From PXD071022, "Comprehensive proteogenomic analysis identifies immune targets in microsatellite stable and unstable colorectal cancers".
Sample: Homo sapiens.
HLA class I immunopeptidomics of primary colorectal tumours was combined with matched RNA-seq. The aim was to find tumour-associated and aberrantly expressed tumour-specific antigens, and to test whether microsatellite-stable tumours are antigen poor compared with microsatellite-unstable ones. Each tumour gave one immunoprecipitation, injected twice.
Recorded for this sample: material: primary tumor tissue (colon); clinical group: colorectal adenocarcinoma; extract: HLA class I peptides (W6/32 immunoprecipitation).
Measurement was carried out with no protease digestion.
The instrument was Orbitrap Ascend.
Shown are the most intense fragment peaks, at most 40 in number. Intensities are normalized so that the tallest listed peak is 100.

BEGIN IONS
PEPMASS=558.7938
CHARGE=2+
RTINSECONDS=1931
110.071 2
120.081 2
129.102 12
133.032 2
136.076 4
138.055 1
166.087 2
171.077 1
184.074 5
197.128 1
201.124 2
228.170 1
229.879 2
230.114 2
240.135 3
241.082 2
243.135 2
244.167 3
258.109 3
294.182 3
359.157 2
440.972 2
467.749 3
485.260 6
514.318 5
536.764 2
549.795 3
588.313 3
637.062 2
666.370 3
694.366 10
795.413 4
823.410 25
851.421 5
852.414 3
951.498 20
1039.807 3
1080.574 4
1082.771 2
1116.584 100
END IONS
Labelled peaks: immonium H = 110.07; immonium F = 120.08; y1 = 166.09; y2 = 294.18; precursor-H2O^2 = 549.80; a6 = 666.37; b6 = 694.37; a7 = 795.41; b7 = 823.41; b8 = 951.50; precursor = 1116.58
Candidate: HRTEGLEKF - likely
Precursor neutral mass: 1115.573 Da